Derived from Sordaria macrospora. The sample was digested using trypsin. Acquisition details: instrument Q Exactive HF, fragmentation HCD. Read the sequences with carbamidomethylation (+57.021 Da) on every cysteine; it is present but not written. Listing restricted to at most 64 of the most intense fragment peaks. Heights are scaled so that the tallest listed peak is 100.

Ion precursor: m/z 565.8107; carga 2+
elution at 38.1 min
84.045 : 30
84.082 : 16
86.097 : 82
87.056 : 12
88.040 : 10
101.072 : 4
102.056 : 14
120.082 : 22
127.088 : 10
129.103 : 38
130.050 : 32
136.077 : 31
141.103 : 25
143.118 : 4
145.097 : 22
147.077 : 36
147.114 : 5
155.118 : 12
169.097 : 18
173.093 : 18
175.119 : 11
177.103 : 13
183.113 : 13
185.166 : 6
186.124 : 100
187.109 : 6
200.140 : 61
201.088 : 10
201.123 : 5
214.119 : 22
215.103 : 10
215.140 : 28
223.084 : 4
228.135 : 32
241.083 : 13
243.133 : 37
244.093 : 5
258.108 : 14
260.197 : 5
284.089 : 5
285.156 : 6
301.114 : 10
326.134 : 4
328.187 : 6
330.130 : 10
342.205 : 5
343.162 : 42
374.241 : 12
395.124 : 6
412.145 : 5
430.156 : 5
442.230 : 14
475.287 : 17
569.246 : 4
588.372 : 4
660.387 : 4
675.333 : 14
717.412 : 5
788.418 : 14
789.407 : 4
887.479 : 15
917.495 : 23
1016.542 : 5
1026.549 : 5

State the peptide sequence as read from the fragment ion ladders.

The uncharged mass of the precursor at m/z 565.8107 (2+) is 1129.607 Da.

Beginning at water plus a proton (19.018), read the y ions from the C-terminus:
y2 260.197: +241.179 = tentatively K + L/I, order unknown
y ion 374.241: +114.044 = tentatively N, or G + G
y ion 475.287: +101.046 = T
y ion 588.372: +113.085 = L/I
y ion 717.412: +129.040 = E
y ion 917.495: +200.083 = tentatively A + E, order unknown
What remains between the final y ion and the whole peptide (MH+)? 213.12 = tentatively G + R, or N + V, order unknown

In the b series, reading runs from the N-terminus and begins at a proton (1.007):
b2 214.119: +213.112 = tentatively G + R, or N + V, order unknown
b3 285.156: +71.037 = A

Between the cleavages of b 285.156 and y 717.412, by the precursor mass: 129.05 = E

These singly charged ions give only part of the sequence: [gap 213.112]AEELT[gap 114.044][gap 241.179]. Read L as L or I.

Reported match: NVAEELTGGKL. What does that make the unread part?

- NV: calculated 213.111, observed 213.112
- GG: calculated 114.043, observed 114.044
- KL: calculated 241.179, observed 241.179
The whole peptide comes to 1129.598 Da, against 1129.607 measured.

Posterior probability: 0.99
Peak labels: 84.045: immonium E-H2O, 84.082: immonium K-NH3, 86.097: immonium L/I, 87.056: a1, 102.056: immonium E, 186.124: a2, 214.119: b2, 260.197: y2, 285.156: b3, 330.130: int AEE, 374.241: y4, 475.287: y5, 588.372: y6, 717.412: y7, 917.495: y9